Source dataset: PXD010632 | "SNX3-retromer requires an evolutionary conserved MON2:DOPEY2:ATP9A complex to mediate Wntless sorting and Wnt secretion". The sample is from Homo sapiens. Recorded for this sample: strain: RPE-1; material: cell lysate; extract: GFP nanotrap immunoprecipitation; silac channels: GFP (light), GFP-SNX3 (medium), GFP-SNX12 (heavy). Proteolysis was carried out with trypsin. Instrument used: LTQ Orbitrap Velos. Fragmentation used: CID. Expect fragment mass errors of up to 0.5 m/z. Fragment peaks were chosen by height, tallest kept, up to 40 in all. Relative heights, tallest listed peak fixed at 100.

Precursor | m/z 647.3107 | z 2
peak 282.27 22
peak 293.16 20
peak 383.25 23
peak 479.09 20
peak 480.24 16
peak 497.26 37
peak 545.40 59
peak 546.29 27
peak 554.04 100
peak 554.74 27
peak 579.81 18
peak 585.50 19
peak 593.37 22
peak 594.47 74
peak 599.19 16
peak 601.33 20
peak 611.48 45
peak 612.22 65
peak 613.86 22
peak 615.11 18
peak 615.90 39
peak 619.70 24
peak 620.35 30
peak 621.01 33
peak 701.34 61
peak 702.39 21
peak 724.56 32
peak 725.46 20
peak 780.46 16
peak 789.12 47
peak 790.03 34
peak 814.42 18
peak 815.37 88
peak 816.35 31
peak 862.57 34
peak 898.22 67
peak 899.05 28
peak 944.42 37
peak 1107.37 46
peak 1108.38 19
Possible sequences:
- SVYENGFNTPR[Label:13C(6)15N(4)] (confidence 0.99)
PTMs: a heavy SILAC label on R11; Molecular formula: C50[13C]6H82N12[15N]4O19; Explained intensity: 32%; Backbone bonds with an ion: 7 of 10; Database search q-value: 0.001; Observed mass: 1292.607 Da
Peak annotations:
282.27	y(2)
383.25	y(3)
479.09	b(4)
497.26	y(4)
554.74	y(9)++
593.37	b(5)
701.34	y(6)
702.39	y(6) isotope
815.37	y(7)
816.35	y(7) isotope
944.42	y(8)
1107.37	y(9)
1108.38	y(9) isotope